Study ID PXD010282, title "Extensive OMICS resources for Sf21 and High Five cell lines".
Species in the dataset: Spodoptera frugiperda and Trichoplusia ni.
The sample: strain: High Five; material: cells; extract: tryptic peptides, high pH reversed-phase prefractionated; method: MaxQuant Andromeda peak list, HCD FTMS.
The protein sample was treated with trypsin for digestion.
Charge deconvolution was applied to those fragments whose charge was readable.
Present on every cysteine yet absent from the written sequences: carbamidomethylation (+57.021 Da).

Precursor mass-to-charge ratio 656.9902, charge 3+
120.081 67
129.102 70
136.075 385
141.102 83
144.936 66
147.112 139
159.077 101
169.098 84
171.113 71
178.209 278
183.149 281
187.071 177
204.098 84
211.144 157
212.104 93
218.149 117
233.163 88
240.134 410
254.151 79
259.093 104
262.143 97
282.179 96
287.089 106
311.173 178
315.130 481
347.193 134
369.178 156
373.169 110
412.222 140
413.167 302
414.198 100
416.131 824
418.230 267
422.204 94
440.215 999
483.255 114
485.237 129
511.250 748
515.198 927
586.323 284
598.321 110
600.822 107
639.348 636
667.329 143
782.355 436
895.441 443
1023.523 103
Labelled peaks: 147.11: y1 +K; 262.14: y2 +D; 667.33: y5 +YLE; 782.36: y6 +D; 895.44: y7 +L; 187.07: b2 +DA; 315.13: b3 +Q; 414.20: b4 +V; 485.24: b5 +A; 598.32: b6 +L; 129.10: y1-H2O; 373.17: y3-H2O; 159.08: a2; 136.08: Imm-Y
Top candidate: DAQVALYNAQLDYLEDK
Chance of being right: 0.99
PTMs: none | Molecular formula: C87H133N21O31 | Precursor mass error: +0.6 ppm | Explained intensity: 26% | Bonds covered: 10 of 16 | Protein's organism: Trichoplusia ni | Measured neutral mass: 1967.949 Da